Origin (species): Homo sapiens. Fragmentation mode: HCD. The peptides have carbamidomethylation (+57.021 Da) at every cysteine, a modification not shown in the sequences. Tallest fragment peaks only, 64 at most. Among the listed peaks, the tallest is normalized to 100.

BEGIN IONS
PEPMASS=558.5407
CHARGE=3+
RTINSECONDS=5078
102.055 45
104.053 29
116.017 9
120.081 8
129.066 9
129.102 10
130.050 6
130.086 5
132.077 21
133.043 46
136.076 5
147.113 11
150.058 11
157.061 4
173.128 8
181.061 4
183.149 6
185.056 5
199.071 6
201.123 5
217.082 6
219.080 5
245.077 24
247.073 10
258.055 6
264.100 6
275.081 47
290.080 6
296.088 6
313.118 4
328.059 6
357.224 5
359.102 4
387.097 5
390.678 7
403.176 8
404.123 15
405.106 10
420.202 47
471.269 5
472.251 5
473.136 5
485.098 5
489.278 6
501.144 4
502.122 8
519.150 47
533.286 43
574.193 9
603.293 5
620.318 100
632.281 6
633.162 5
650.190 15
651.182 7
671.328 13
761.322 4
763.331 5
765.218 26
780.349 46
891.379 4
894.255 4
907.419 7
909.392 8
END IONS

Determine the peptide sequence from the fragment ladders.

Converting the precursor at m/z 558.5407 (3+) to neutral mass gives 1672.600 Da.

The y-ion series, read from the C-terminus, with a start of 19.018 (water plus a proton):
y1 150.058: +131.040 = M
y2 264.100: +114.042 = N
y3 420.202: +156.102 = R
y4 533.286: +113.084 = L/I
y5 620.318: +87.032 = S
y6 780.349: +160.031 = C(+57.02)
y7 909.392: +129.043 = E
End of the y ladder to MH+: 764.22 = unidentified residues

Starting from a proton (1.007), the b series reads from the N-terminus:
b2 275.081: +274.074 = a gap (could be C(+57.02) + N, in either order)
b3 404.123: +129.042 = E
b4 519.150: +115.027 = D
b5 650.190: +131.040 = M
b6 765.218: +115.028 = D
b7 894.255: +129.037 = E

Putting the steps together: [274.074]EDMDECSLRNM. This is not a full sequence. I and L are not distinguished.

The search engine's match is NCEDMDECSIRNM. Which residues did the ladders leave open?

274.074 Da is NC[Carbamidomethyl], whose residues add up to 274.074.
The whole peptide comes to 1672.595 Da, against 1672.600 measured.

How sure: 99%
Peak assignments: 150.058 -> y1, 264.100 -> y2, 420.202 -> y3, 533.286 -> y4, 620.318 -> y5, 780.349 -> y6, 390.678 -> y6^2+, 909.392 -> y7, 275.081 -> b2, 404.123 -> b3, 519.150 -> b4, 650.190 -> b5, 765.218 -> b6, 894.255 -> b7, 247.073 -> y2-17, 403.176 -> y3-17, 603.293 -> y5-17, 891.379 -> y7-18, 258.055 -> b2-17, 387.097 -> b3-17, 501.144 -> b4-18, 502.122 -> b4-17, 633.162 -> b5-17, 173.128 -> internal SI-28, 201.123 -> internal SI, 217.082 -> internal ED-28, 245.077 -> internal ED, 290.080 -> internal CE, 357.224 -> internal SIR, 405.106 -> internal CED, 471.269 -> internal SIRN, 102.055 -> immonium E, 104.053 -> immonium M, 133.043 -> immonium C(cam)